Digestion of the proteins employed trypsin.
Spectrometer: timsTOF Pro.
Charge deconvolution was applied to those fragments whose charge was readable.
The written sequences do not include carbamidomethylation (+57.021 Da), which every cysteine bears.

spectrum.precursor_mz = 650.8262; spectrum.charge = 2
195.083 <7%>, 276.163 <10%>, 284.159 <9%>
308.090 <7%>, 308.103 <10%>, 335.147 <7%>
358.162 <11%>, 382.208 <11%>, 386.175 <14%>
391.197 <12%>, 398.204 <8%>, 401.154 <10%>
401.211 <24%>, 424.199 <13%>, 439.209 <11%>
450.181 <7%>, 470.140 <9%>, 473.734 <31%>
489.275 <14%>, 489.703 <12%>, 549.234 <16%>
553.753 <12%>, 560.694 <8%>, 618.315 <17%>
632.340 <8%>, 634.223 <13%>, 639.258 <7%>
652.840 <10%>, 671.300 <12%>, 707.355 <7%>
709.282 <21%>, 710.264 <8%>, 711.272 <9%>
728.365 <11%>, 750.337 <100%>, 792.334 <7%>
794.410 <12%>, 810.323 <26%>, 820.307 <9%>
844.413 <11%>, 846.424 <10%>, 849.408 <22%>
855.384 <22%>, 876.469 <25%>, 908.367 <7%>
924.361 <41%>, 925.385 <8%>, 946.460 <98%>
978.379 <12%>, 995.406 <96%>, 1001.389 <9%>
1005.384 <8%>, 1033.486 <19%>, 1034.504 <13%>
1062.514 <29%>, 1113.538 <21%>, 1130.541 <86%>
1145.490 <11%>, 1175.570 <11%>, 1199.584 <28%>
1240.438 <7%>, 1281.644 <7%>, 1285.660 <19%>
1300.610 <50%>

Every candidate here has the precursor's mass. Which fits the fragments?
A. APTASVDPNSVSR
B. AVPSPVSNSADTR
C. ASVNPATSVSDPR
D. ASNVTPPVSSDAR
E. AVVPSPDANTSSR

B. Per candidate, the matched b and y ions number 0 for A, 8 for B, 1 for C, 0 for D and 3 for E.

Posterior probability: 0.99
Peak annotations:
ion	m/z
y2	276.163
VPS internal	284.159
y3	391.197
PVSN internal	398.204
y9 2+	473.734
y7	750.337
y8	849.408
y9	946.460
y10	1033.486
y11	1130.541